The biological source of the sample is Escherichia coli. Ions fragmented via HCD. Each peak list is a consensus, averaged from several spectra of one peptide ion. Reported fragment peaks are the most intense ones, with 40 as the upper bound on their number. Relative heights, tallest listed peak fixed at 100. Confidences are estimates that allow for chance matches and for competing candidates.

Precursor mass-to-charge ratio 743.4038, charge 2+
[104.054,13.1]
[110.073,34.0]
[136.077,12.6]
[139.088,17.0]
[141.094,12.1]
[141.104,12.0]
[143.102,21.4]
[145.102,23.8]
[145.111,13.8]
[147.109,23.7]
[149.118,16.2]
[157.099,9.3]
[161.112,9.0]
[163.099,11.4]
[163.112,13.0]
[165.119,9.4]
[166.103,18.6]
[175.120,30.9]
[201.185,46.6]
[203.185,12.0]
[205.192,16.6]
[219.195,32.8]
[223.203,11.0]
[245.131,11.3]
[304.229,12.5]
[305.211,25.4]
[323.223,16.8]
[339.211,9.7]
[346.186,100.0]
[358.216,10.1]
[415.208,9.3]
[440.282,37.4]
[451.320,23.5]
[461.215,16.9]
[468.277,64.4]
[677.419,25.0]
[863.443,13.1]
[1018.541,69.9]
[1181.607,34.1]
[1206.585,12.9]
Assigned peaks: [(175.120, "y1+ +R"), (346.186, "y3+ +GN"), (461.215, "y4+ +N(deam)"), (1018.541, "y9+"), (468.277, "b1+ +(itraq8)-Y"), (440.282, "a1+"), (358.216, "PFL internal"), (136.077, "imm(Y)"), (305.211, "cleaved tag")]
Top candidate: (itraq8)-YPFLLSN(deam)GNR - 90%
PTMs: an iTRAQ 8-plex tag on the N-terminus and deamidation on N7 | Monoisotopic mass: 1484.7930 Da | Backbone bonds with an ion: 4 of 9 | Protein match: Aminopeptidase N (pepN, P04825) | Residues: 152-161 | Species: Escherichia coli | Order not shown by the fragments: P2-S6, G8-N9